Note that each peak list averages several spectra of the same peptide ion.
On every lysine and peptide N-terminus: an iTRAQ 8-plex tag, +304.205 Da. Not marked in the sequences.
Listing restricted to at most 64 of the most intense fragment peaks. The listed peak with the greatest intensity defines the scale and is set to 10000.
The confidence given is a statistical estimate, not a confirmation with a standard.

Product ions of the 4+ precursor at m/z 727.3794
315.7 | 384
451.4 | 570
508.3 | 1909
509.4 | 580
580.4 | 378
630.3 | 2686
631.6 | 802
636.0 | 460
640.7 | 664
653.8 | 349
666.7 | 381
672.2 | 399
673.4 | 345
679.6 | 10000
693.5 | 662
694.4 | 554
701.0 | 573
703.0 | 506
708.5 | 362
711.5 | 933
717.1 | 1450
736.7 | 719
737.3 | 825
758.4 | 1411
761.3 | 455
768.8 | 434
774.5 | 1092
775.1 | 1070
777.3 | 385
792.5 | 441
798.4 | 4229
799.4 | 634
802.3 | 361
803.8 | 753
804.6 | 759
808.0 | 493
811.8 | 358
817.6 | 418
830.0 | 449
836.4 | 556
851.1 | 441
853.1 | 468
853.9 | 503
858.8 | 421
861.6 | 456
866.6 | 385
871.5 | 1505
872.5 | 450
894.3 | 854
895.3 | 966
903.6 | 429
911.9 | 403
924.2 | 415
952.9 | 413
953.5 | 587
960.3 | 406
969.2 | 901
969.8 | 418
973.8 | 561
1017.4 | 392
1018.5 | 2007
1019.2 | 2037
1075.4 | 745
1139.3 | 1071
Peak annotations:
y5	630.3
y6	758.4
y7	871.5
b13^2+	861.6
b15^2+	969.2
b16^2+	1018.5
b16^3+	679.6
b18^2+	1139.3
y8-17	953.5
b5-17	894.3
y7 isotope	872.5
Interpretation: AQEMFGHLLFGADTNVIQPMNIR (prob. 90%)
Matched intensity: 38%; Protein: Inactive GDSL esterase/lipase-like protein 23 (GLL23, Q8W4H8); Residues: 330-352; Taxon: Arabidopsis thaliana; Residues the ladder does not order: A1-D13, T14-N15, P19-R23

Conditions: Sample origin: Arabidopsis thaliana. These are CID spectra. Fragment masses are of low resolution, good to about 0.5 m/z.